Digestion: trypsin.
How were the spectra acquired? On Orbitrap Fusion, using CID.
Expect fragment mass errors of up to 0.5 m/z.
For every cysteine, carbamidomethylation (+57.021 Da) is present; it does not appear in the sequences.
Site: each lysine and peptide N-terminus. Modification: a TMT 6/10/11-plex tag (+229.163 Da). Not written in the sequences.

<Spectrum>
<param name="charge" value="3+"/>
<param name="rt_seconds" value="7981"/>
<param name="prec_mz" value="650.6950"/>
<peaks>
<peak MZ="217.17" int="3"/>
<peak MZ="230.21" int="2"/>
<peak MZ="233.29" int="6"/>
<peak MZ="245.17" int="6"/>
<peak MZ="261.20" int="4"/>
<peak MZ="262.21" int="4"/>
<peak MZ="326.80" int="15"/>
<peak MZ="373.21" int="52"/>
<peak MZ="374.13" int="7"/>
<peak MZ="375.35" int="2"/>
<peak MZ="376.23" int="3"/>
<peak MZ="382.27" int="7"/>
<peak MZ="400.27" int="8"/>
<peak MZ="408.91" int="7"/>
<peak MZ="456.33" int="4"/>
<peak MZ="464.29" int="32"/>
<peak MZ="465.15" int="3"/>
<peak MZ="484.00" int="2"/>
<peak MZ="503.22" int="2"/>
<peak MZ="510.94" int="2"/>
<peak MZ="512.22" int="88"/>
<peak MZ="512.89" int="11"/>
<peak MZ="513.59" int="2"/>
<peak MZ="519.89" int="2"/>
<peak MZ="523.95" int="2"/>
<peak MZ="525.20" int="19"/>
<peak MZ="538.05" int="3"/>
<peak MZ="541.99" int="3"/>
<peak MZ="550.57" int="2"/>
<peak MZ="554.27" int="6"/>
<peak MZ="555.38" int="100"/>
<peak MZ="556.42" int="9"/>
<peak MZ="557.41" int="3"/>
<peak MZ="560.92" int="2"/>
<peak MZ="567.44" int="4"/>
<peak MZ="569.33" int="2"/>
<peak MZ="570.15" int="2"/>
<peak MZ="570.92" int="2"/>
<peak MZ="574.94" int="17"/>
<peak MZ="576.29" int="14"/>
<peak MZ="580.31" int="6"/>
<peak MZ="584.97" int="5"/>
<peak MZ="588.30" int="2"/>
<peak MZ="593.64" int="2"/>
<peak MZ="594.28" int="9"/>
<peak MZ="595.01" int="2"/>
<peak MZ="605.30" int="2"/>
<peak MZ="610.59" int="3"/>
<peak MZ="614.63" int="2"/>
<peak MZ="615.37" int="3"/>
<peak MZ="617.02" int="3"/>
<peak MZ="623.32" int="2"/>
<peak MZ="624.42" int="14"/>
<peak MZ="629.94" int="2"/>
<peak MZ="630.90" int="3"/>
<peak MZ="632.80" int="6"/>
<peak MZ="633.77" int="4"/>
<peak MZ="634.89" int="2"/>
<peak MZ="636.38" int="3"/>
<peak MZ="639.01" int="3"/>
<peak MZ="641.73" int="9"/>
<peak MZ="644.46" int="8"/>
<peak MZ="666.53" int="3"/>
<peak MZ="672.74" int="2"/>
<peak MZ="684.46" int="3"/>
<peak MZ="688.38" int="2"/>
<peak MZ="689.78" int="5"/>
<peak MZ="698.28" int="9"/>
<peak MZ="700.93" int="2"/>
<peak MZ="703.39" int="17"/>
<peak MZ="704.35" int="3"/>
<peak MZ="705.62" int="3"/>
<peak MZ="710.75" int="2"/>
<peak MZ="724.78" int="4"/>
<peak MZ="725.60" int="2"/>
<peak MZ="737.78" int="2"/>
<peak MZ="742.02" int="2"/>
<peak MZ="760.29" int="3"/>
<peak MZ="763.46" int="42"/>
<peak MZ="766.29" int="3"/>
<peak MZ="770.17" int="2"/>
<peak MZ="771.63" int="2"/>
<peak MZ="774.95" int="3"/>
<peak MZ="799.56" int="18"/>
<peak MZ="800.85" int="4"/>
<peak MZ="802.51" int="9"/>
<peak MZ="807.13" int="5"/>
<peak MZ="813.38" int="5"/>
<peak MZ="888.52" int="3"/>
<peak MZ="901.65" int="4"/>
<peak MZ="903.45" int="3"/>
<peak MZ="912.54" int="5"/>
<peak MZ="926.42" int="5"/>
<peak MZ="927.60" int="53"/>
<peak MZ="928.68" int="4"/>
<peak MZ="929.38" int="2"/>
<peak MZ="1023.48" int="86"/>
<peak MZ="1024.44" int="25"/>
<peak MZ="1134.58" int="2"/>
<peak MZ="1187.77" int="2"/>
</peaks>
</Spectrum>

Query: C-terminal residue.
Arginine, symbol R.

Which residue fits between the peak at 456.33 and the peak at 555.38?
That is a gap of 99.05, so it matches valine (V) (residue mass 99.07).

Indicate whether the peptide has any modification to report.
No, there is none to report.

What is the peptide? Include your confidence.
{"LLVPFQPYPQEAYR": 0.99}

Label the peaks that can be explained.
- y_6, 763.46
- y_7, 926.42
- y_8, 1023.48
- y_8++, 512.22
- y_9++, 576.29
- y_11++, 698.28
- b_2, 456.33
- b_3, 555.38
- b_4++, 326.80
- b_5, 799.56
- b_5++, 400.27
- b_6, 927.60
- b_8, 1187.77
- b_8++, 594.28
- b_13++, 888.52
- a_4, 624.42
- b_3 isotope, 556.42
- b_6 isotope, 928.68
- y_8 isotope, 1024.44